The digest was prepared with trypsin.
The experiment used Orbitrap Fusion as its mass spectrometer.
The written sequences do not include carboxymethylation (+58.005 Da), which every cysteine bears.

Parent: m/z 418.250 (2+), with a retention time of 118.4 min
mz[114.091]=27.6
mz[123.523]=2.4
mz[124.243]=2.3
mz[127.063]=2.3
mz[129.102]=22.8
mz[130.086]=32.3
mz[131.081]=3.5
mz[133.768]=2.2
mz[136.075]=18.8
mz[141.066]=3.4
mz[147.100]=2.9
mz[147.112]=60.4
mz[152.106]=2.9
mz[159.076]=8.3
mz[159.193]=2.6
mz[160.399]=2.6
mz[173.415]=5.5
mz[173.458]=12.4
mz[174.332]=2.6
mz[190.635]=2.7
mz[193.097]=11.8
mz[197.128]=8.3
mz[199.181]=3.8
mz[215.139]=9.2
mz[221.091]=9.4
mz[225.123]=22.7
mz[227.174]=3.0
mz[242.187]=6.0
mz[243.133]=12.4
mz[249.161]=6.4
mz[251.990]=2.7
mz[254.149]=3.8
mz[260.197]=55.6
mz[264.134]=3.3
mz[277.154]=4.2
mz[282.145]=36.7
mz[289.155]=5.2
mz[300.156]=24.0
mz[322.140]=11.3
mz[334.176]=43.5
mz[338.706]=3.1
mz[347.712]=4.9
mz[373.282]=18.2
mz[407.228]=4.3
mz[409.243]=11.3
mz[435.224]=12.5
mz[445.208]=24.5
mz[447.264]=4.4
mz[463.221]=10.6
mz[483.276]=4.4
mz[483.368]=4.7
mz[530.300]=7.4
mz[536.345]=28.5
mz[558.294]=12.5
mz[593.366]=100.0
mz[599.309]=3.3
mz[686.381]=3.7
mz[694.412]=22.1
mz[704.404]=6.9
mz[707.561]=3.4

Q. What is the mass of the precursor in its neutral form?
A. In daltons, 834.485, from (m/z − 1.00728) × 2.

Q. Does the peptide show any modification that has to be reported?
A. Yes, the following: formylation on the N-terminus.

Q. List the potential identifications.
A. [Formyl]-ITGYIIK
Match confidence: probable

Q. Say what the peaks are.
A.
114.091 a1
129.102 y1-H2O
130.086 y1-NH3
131.081 int TG-CO
136.075 imm. Y
141.066 int TG-H2O
147.112 y1
159.076 int TG
193.097 int GY-CO
199.181 int II-CO
215.139 a2
221.091 int GY
225.123 b2-H2O
227.174 int II
242.187 y2-H2O
243.133 b2
249.161 int YI-CO
260.197 y2
277.154 int YI
282.145 b3-H2O
300.156 b3
322.140 int TGY
334.176 int GYI
338.706 y6-H2O²⁺
347.712 y6²⁺
373.282 y3
409.243 precursor-H2O²⁺
435.224 a4
445.208 b4-H2O
447.264 int GYII
463.221 b4
536.345 y4
558.294 b5-H2O
593.366 y5
694.412 y6